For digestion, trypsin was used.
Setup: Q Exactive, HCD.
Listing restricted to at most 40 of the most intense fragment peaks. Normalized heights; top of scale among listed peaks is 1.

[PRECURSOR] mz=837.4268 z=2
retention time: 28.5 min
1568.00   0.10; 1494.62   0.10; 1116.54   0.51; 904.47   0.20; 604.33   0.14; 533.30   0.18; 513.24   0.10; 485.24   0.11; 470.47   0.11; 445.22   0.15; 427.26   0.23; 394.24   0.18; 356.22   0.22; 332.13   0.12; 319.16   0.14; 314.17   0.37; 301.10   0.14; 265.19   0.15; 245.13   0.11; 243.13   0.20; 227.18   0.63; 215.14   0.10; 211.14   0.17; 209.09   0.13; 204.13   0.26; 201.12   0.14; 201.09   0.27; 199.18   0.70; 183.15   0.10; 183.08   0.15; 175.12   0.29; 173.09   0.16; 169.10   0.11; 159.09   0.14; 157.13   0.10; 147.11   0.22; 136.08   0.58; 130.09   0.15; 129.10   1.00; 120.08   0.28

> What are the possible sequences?
* ILEAMPDGSGVATIDGK (confidence 0.99)

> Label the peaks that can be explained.
y1: 147.11
y2: 204.13
y3: 319.16
y6: 604.33
y10: 904.47
y12: 1116.54
b2: 227.18
b3: 356.22
b4: 427.26
y1-H2O: 129.10
y1-NH3: 130.09
a2: 199.18
int. LEA: 314.17
int. EAM: 332.13
int. LEAM: 445.22

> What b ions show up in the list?
b2, b3 and b4.

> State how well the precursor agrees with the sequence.
Calculated m/z 837.4244 implies an error of +2.9 ppm.